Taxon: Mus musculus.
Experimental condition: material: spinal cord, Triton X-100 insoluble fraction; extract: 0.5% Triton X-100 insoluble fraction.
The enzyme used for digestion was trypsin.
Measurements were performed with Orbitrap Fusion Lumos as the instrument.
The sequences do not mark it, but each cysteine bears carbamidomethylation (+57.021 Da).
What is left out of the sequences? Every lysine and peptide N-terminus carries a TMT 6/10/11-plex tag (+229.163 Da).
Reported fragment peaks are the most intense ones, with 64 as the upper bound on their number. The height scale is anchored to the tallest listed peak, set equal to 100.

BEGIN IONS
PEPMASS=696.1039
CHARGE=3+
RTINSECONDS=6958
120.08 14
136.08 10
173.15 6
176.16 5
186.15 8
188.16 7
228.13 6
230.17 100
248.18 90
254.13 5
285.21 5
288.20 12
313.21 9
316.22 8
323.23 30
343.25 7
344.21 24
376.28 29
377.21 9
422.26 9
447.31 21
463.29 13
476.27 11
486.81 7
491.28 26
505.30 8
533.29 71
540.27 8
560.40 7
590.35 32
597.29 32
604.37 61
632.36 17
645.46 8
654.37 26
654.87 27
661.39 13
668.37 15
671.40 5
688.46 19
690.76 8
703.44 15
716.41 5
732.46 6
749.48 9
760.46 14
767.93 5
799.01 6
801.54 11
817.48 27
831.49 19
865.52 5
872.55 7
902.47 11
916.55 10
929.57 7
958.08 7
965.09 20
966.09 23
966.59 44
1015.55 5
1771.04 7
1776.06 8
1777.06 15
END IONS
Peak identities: 120.08 -> immonium F | 230.17 -> tag ion | 316.22 -> y4^2 | 344.21 -> b1 | 376.28 -> y1 | 447.31 -> y2 | 463.29 -> a2 | 491.28 -> b2 | 560.40 -> y3 | 590.35 -> b3 | 688.46 -> y5 | 703.44 -> b4 | 801.54 -> y6 | 817.48 -> b5 | 916.55 -> b6
Top candidate: NFVINVVNRLGAIAK - firm
Mods: only the fixed ones; Mass error: +3.4 ppm